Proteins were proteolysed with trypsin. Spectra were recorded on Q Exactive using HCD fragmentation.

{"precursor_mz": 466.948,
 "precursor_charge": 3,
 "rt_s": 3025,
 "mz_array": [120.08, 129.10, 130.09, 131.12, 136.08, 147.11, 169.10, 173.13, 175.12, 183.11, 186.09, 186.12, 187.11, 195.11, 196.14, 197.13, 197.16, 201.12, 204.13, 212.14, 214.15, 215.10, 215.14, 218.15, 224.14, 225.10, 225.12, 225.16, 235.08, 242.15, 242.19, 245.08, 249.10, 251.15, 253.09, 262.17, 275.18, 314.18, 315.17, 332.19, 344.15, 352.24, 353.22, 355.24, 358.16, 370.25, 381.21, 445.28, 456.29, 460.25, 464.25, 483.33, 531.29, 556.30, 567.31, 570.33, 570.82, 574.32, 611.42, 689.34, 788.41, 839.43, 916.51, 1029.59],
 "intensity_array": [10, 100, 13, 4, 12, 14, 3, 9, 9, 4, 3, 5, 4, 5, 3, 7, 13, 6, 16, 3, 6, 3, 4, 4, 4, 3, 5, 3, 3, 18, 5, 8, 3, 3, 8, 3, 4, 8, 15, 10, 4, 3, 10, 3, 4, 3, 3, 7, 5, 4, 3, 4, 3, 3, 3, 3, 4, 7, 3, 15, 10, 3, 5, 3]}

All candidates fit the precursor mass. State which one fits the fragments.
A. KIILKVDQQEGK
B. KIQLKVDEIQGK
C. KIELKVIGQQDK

Final answer: B, KIQLKVDEIQGK.

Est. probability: 0.99
What each peak is:
147.11  y1
204.13  y2
332.19  y3
445.28  y4
574.32  y5
689.34  y6
788.41  y7
916.51  y8
1029.59  y9
242.19  b2
370.25  b3
483.33  b4
611.42  b5
129.10  y1-H2O
130.09  y1-NH3
186.12  y2-H2O
187.11  y2-NH3
314.18  y3-H2O
315.17  y3-NH3
556.30  y5-H2O
570.33  y10-H2O++
570.82  y10-NH3++
225.16  b2-NH3
352.24  b3-H2O
353.22  b3-NH3
344.15  internal-VDE
355.24  internal-IQL
358.16  internal-DEI